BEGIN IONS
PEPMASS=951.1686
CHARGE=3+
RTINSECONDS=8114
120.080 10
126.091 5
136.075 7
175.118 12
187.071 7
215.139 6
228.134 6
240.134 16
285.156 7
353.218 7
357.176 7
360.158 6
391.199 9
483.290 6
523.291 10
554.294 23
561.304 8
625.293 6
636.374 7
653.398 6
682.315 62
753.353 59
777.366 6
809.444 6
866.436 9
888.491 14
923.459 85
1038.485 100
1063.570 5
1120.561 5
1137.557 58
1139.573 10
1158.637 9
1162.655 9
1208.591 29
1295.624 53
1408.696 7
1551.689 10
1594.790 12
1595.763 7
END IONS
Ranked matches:
#1 LNGLAALVTTFGVGELSAVN[+0.9840]GIAGSYAER: 99%
Calculated monoisotopic mass: 2850.4763 Da
Precursor error: +2.7 ppm
Explained intensity: 75%
Measured neutral mass: 2850.484 Da
Residues the ladder does not order: L1-N2, L4-L7, V8-E15, S25-E28
Annotated peaks: y10 (1038.485), y9 (923.459), y6 (682.315), y7 (753.353), y11 (1137.557), y13 (1295.624), y12 (1208.591), y1 (175.118), b6-17 (523.291), imm(F) (120.080), y8 (866.436), b7-17 (636.374), b3 (285.156), y14 (1408.696), imm(Y) (136.075), int(GE) (187.071), int(N[+0.9840]GIA) (357.176), b2 (228.134), y5 (625.293), b7 (653.398)

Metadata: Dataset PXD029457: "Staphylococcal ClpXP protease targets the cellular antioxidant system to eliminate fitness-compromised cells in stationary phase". Species: Staphylococcus aureus. Enzymatic digestion was performed using trypsin. Instrument: Orbitrap Fusion Lumos.